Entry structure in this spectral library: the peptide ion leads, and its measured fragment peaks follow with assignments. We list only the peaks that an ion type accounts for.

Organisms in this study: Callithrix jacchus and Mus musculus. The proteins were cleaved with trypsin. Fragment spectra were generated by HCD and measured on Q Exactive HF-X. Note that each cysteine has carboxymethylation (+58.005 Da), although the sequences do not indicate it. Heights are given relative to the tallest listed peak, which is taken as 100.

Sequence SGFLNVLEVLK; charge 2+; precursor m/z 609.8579
86.10	86	immonium L/I
87.06	3	immonium N
102.06	7	immonium E
117.07	2	a2
120.08	100	immonium F
129.10	13	y1-H2O
130.09	8	y1-NH3
145.06	4	b2
147.11	18	y1
186.12	3	internal NV-CO
205.10	2	internal GF
213.16	2	internal VL
214.12	4	internal NV
215.14	10	internal LE-CO
225.12	2	internal LE-H2O
228.13	6	internal LN
233.16	12	internal FL-CO
242.19	2	y2-H2O
243.13	7	internal LE
260.20	16	y2
261.16	5	internal FL
292.13	25	b3
327.20	4	internal LNV
342.20	8	internal VLE
359.27	7	y3
405.21	2	b4
456.24	7	internal NVLE
488.31	5	y4
502.23	4	b5-NH3
601.39	13	y5
700.46	8	y6
814.50	20	y7
927.59	10	y8
ID confidence: confident, 99%

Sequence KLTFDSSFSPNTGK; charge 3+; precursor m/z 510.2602
120.08	100	immonium F
129.10	26	y1-H2O
130.09	3	y1-NH3
147.11	3	y1
157.10	4	internal SP-CO
185.09	3	internal SP
204.13	9	y2
207.11	9	internal SF-CO
212.10	4	internal PN
221.13	3	internal TF-CO
235.11	6	internal SF
242.19	3	b2
249.12	3	internal TF
263.10	3	internal FD
287.17	3	y3-H2O
305.18	11	y3
313.15	3	internal PNT
370.17	2	internal PNTG
419.23	6	y4
516.28	37	y5
603.31	24	y6
605.33	8	b5
674.34	3	b6-H2O
750.37	7	y7
761.38	7	b7-H2O
779.39	9	b7
926.46	3	b8
ID confidence: confident, 99%